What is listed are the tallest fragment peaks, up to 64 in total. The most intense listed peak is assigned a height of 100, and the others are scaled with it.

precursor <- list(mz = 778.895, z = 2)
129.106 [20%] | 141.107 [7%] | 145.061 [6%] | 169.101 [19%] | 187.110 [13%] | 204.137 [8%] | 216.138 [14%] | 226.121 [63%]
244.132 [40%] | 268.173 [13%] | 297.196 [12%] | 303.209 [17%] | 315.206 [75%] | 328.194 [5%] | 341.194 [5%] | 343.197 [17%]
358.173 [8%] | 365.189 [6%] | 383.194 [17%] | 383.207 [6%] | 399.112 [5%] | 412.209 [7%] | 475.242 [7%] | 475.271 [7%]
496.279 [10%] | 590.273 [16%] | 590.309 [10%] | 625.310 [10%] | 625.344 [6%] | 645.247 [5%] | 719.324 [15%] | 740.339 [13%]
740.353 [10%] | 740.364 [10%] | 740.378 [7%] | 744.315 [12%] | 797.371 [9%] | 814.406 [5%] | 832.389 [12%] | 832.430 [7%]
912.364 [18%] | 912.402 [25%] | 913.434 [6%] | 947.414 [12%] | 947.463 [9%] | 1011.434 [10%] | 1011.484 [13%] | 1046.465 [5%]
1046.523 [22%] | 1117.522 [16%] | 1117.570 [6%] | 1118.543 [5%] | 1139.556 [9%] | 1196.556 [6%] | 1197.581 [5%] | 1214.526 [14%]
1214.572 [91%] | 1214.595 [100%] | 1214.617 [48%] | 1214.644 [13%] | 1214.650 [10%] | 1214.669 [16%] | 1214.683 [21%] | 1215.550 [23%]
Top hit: VSGVPAVDLEDGDVKG [0.99]
Modifications: none
Matched intensity: 50%
Residues the ladder does not order: V1-S2, K15-G16
Peak labels:
129.106 [20%] = ? | 141.107 [7%] = ? | 145.061 [6%] = ? | 169.101 [19%] = b2-H2O | 187.110 [13%] = b2 | 204.137 [8%] = y2 | 216.138 [14%] = a3 | 226.121 [63%] = b3-H2O
244.132 [40%] = b3 | 268.173 [13%] = ? | 297.196 [12%] = ? | 303.209 [17%] = y3 | 315.206 [75%] = a4 | 328.194 [5%] = ? | 341.194 [5%] = ? | 343.197 [17%] = b4
358.173 [8%] = ? | 365.189 [6%] = ? | 383.194 [17%] = internal PAVD | 383.207 [6%] = ? | 399.112 [5%] = ? | 412.209 [7%] = ? | 475.242 [7%] = y5 | 475.271 [7%] = ?
496.279 [10%] = internal PAVDL | 590.273 [16%] = y6 | 590.309 [10%] = ? | 625.310 [10%] = ? | 625.344 [6%] = ? | 645.247 [5%] = ? | 719.324 [15%] = y7 | 740.339 [13%] = ?
740.353 [10%] = ? | 740.364 [10%] = ? | 740.378 [7%] = ? | 744.315 [12%] = ? | 797.371 [9%] = ? | 814.406 [5%] = y8-H2O | 832.389 [12%] = y8 | 832.430 [7%] = ?
912.364 [18%] = ? | 912.402 [25%] = ? | 913.434 [6%] = ? | 947.414 [12%] = y9 | 947.463 [9%] = ? | 1011.434 [10%] = ? | 1011.484 [13%] = ? | 1046.465 [5%] = ?
1046.523 [22%] = y10 | 1117.522 [16%] = y11 | 1117.570 [6%] = ? | 1118.543 [5%] = y11 isotope | 1139.556 [9%] = b12 | 1196.556 [6%] = y12-H2O | 1197.581 [5%] = y12-NH3 | 1214.526 [14%] = ?
1214.572 [91%] = ? | 1214.595 [100%] = y12 | 1214.617 [48%] = ? | 1214.644 [13%] = ? | 1214.650 [10%] = ? | 1214.669 [16%] = ? | 1214.683 [21%] = ? | 1215.550 [23%] = ?

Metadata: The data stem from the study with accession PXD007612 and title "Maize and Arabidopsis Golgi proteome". Species in the dataset: Arabidopsis thaliana and Zea mays. Proteolysis: trypsin. Measurements were performed with TripleTOF 5600 as the instrument.